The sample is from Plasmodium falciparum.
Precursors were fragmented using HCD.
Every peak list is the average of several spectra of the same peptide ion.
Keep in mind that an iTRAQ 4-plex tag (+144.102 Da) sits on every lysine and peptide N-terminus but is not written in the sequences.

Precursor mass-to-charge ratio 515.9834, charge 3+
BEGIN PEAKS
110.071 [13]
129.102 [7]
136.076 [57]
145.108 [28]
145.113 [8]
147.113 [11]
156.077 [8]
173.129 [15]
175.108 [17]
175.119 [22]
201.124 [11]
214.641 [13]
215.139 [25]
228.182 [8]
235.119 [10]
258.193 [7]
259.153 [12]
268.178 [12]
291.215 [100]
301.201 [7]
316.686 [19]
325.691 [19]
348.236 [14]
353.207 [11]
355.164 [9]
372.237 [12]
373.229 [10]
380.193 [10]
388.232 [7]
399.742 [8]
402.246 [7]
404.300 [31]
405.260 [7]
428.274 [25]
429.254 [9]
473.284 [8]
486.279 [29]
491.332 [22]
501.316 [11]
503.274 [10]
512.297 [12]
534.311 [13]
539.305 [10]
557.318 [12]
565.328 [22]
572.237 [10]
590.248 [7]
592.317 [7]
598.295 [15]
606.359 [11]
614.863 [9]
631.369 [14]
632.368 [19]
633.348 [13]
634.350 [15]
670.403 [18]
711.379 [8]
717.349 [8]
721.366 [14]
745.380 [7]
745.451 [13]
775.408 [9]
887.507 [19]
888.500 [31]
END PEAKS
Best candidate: AHPLSLILEHK, probability 0.99
Mods: only the fixed ones
Backbone bonds with an ion: 6 of 10
Annotated peaks:
BEGIN PEAKS
110.071 [13] immonium H
129.102 [7] unassigned
136.076 [57] unassigned
145.108 [28] intact tag
145.113 [8] unassigned
147.113 [11] unassigned
156.077 [8] unassigned
173.129 [15] unassigned
175.108 [17] unassigned
175.119 [22] unassigned
201.124 [11] unassigned
214.641 [13] y2(2+)
215.139 [25] unassigned
228.182 [8] unassigned
235.119 [10] unassigned
258.193 [7] unassigned
259.153 [12] unassigned
268.178 [12] unassigned
291.215 [100] y1
301.201 [7] unassigned
316.686 [19] b5-18(2+)
325.691 [19] b5(2+)
348.236 [14] unassigned
353.207 [11] b2
355.164 [9] unassigned
372.237 [12] unassigned
373.229 [10] b6-18(2+)
380.193 [10] int LEH
388.232 [7] unassigned
399.742 [8] unassigned
402.246 [7] unassigned
404.300 [31] unassigned
405.260 [7] unassigned
428.274 [25] y2
429.254 [9] unassigned
473.284 [8] unassigned
486.279 [29] unassigned
491.332 [22] unassigned
501.316 [11] unassigned
503.274 [10] unassigned
512.297 [12] unassigned
534.311 [13] unassigned
539.305 [10] y3-18
557.318 [12] y3
565.328 [22] unassigned
572.237 [10] unassigned
590.248 [7] unassigned
592.317 [7] unassigned
598.295 [15] unassigned
606.359 [11] unassigned
614.863 [9] unassigned
631.369 [14] unassigned
632.368 [19] b5-18
633.348 [13] unassigned
634.350 [15] unassigned
670.403 [18] y4
711.379 [8] unassigned
717.349 [8] unassigned
721.366 [14] unassigned
745.380 [7] unassigned
745.451 [13] b6-18
775.408 [9] unassigned
887.507 [19] unassigned
888.500 [31] unassigned
END PEAKS